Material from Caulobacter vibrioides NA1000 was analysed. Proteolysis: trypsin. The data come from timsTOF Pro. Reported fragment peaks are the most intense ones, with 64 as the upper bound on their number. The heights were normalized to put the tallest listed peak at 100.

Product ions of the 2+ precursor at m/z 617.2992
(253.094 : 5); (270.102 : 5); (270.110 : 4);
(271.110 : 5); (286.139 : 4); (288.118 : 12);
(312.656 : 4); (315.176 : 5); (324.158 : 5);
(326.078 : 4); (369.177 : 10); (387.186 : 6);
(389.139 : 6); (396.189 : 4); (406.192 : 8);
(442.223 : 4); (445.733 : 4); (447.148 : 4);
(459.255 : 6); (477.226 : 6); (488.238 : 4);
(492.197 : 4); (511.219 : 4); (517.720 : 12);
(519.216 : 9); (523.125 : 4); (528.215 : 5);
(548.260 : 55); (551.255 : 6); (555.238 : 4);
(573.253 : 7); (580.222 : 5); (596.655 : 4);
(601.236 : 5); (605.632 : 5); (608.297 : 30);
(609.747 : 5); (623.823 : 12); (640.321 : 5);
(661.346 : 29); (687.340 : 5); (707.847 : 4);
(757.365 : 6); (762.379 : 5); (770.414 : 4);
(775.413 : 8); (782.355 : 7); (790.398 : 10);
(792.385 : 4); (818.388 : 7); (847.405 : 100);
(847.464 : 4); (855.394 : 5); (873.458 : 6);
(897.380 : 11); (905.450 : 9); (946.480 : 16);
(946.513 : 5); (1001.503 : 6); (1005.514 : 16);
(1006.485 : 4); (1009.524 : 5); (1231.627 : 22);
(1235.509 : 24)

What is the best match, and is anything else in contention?
GETVGEIAAC[Carbamidomethyl]AR (secure, 99%)

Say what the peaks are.
b3-18 at 270.110, int VGE at 286.139, b3 at 288.118, b4-18 at 369.177, b4 at 387.186, y3 at 406.192, y4 at 477.226, y5 at 548.260, b6-18 at 555.238, b6 at 573.253, precursor-18(2+) at 608.297, y6 at 661.346, b8 at 757.365, y7 at 790.398, y8 at 847.405, y9 at 946.480

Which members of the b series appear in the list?
b3, b4, b6 and b8.